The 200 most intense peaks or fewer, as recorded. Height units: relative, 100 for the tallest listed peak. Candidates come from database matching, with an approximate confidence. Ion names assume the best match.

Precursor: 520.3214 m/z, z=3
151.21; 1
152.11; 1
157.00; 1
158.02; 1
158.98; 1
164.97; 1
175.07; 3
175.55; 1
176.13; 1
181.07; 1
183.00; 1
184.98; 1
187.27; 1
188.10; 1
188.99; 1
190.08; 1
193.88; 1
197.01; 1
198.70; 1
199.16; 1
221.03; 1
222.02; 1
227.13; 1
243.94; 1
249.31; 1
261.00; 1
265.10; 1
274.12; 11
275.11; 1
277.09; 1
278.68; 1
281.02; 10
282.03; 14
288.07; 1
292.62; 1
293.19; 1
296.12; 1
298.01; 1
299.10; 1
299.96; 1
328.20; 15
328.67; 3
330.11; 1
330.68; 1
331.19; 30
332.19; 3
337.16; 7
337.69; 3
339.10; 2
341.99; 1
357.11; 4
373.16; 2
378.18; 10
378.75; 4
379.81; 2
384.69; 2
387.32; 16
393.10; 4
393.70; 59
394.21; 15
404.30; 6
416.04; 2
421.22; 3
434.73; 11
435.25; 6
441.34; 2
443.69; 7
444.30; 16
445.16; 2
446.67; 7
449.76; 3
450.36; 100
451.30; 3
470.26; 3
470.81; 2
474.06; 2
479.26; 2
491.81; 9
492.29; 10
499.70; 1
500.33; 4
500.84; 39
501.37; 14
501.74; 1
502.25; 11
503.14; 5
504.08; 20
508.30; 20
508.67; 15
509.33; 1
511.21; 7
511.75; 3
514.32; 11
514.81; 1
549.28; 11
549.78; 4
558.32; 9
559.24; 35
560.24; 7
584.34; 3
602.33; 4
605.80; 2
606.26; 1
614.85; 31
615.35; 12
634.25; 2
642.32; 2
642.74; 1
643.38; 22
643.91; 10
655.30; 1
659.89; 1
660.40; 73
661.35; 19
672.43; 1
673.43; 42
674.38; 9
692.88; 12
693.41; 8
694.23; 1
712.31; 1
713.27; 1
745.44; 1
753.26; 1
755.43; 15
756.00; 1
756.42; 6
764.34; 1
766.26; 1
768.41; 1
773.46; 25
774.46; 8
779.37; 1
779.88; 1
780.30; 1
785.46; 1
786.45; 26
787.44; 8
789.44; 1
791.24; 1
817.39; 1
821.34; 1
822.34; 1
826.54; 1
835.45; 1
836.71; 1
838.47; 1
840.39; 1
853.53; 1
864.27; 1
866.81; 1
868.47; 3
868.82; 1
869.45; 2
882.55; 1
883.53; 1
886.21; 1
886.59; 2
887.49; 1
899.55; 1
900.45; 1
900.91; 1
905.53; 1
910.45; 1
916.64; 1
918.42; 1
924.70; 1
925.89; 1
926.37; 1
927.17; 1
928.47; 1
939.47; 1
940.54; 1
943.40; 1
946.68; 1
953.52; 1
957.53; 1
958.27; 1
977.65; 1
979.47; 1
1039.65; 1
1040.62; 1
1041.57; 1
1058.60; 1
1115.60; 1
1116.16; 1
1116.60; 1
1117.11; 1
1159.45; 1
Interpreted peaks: 175.07 = y1, 274.12 = y2, 331.19 = y3, 444.30 = y4, 559.24 = y5, 660.40 = y6, 773.46 = y7, 387.32 = y7^2, 886.59 = y8, 443.69 = y8^2, 404.30 = b1, 501.37 = b2, 602.33 = b3, 673.43 = b4, 786.45 = b5, 393.70 = b5^2, 450.36 = b6^2, 500.84 = b7^2, 558.32 = b8^2, 614.85 = b9^2, 692.88 = b11^2, 755.43 = y7-H2O, 378.18 = y7-H2O^2, 434.73 = y8-H2O^2, 470.26 = y9-H2O^2, 584.34 = b3-H2O, 441.34 = b6-H2O^2, 491.81 = b7-H2O^2, 549.28 = b8-H2O^2, 643.38 = b10^2 or y6-NH3, 514.32 = p-H2O^3, 445.16 = y4 M+1, 560.24 = y5 M+1, 661.35 = y6 M+1, 674.38 = b4 M+1, 774.46 = y7 M+1, 787.44 = b5 M+1, 887.49 = y8 M+1
Likeliest peptide: [TMTpro]-VPTAILTDLGVR, probability 99%
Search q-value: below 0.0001

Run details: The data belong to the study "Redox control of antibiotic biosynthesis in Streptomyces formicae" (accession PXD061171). Organism(s): Streptomyces formicae. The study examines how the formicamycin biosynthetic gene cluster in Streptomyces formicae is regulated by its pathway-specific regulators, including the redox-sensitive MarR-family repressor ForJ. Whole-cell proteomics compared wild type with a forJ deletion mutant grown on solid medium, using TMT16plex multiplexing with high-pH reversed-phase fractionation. Recorded for this sample: material: whole-cell biomass; medium: SFM agar; time: 5 days growth. Enzyme: trypsin. Measured on Orbitrap Eclipse (CID). Low-resolution MS/MS; allow 0.5 m/z on fragment masses.